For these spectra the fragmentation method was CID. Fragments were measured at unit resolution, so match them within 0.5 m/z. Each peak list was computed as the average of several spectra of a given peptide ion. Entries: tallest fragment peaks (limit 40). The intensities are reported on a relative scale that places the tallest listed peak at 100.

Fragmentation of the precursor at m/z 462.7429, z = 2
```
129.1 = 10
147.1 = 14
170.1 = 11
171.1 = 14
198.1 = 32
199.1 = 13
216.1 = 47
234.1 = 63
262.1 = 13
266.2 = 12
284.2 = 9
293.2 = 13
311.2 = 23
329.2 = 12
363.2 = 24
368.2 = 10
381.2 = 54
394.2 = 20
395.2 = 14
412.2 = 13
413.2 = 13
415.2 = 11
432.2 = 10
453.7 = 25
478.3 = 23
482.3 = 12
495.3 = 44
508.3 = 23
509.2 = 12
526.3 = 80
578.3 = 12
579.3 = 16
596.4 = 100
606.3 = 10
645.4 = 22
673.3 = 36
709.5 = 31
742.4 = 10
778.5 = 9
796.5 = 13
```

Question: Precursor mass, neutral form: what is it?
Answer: 923.471 Da, where the mass equals 2 times (m/z − 1.00728).

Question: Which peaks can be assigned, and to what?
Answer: 147.1 (y1), 234.1 (y2), 381.2 (y3), 495.3 (y4), 596.4 (y5), 709.5 (y6), 796.5 (y7), 216.1 (b2), 329.2 (b3), 129.1 (y1-H2O), 478.3 (y4-NH3), 578.3 (y5-H2O), 579.3 (y5-NH3), 198.1 (b2-H2O), 311.2 (b3-H2O), 412.2 (b4-H2O), 413.2 (b4-NH3), 526.3 (b5-H2O), 673.3 (b6-H2O), 778.5 (b7 or y7-H2O), 453.7 (parent-H2O++)

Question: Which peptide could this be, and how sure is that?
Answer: QSLTNFSK
P(correct): 0.99

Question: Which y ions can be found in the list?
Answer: y1, y2, y3, y4, y5, y6 and y7.

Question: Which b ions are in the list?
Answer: b2 and b3.

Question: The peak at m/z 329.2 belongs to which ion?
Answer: m/z 329.2 is b3: the first 3 residues (QSL), charge 1+.